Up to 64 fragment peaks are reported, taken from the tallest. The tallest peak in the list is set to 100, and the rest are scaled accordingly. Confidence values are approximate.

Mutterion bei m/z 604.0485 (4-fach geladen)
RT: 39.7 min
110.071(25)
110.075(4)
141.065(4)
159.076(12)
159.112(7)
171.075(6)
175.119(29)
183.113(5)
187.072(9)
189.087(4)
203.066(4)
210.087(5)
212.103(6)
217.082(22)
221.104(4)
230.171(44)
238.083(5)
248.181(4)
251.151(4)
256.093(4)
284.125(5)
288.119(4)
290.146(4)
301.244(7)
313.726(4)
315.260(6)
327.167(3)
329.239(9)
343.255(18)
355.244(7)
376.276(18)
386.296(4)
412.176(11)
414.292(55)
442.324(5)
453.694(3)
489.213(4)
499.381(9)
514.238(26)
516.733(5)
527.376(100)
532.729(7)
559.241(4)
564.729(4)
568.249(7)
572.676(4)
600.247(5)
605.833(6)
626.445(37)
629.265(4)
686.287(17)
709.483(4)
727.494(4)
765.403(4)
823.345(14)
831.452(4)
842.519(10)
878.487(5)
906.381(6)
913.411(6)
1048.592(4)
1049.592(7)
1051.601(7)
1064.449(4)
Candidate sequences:
- (+229.16)-LALVTDADSVASAM(+15.99)HGDSHDR (99%)
Formula: C96[13C]4H162N29[15N]O37S
Bonds covered: 14 of 20
Neutral mass: 2412.165 Da
Residues whose order the peaks leave open: A7-V10, S12-M14, S18-H19
Peaks accounted for:
m/z 110.07: imm. H
m/z 141.07: int(AS-18)
m/z 159.08: int(AS)
m/z 175.12: y1
m/z 187.07: int(DA)
m/z 189.09: int(TD-28)
m/z 203.07: int(DS)
m/z 217.08: int(TD)
m/z 230.17: cleaved tag
m/z 288.12: int(TDA)
m/z 290.15: y2
m/z 315.26: a1
m/z 343.26: b1
m/z 386.30: a2
m/z 412.18: y7^2+
m/z 414.29: b2
m/z 499.38: a3
m/z 514.24: y4
m/z 527.38: b3
m/z 532.73: y10-64^2+
m/z 564.73: y10^2+
m/z 568.25: y11-64^2+
m/z 600.25: y11^2+
m/z 626.45: b4
m/z 629.27: y5
m/z 686.29: y6
m/z 709.48: b5-18
m/z 727.49: b5
m/z 823.35: y7
m/z 842.52: b6
m/z 906.38: y8-64
m/z 1064.45: y10-64

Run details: The biological source of the sample is Mus musculus. Sample details: strain: C57BL/6 background; material: tibialis anterior muscle; health: mixed: healthy and Duchenne muscular dystrophy models; time: 16 weeks of age; multiplexed genotypes: wild type, mdx, mdx52 (3 mice each); fraction: IEF fraction 44. The protease used was trypsin. Which instrument and fragmentation? Q Exactive and HCD.